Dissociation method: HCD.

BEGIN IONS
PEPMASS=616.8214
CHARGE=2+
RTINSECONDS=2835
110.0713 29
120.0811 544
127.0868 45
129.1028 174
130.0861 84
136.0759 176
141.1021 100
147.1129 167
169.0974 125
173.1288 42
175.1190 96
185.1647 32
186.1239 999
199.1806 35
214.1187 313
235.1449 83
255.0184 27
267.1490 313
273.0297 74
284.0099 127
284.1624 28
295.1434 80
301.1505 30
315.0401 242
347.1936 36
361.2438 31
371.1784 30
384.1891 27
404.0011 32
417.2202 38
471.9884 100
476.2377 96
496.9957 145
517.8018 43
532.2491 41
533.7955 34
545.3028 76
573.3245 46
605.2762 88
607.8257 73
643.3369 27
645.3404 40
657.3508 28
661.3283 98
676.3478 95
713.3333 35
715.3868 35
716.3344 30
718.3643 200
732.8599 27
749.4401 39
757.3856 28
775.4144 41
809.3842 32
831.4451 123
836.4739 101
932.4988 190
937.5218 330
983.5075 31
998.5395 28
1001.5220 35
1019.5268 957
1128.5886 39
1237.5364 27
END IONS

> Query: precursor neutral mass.
In daltons, 1231.628, from (m/z − 1.00728) × 2.

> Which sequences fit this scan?
NVSTLLEEAEK [99%]

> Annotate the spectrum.
y1 at 147.11 | y3 at 347.19 | y4 at 476.24 | y5 at 605.28 | y6 at 718.36 | y7 at 831.45 | y8 at 932.50 | y9 at 1019.53 | b2 at 214.12 | b3 at 301.15 | y1-H2O at 129.10 | y1-NH3 at 130.09 | y9-H2O at 1001.52 | b4-H2O at 384.19 | a2 at 186.12 | prec-H2O++ at 607.83

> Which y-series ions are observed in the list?
y1, y3, y4, y5, y6, y7, y8 and y9.

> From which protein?
Myosin-10 (MYH10, P35580), residues 1291 to 1301.

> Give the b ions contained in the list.
b2 and b3.

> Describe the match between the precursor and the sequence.
The calculated m/z is 616.8221, so the error is -1.1 ppm.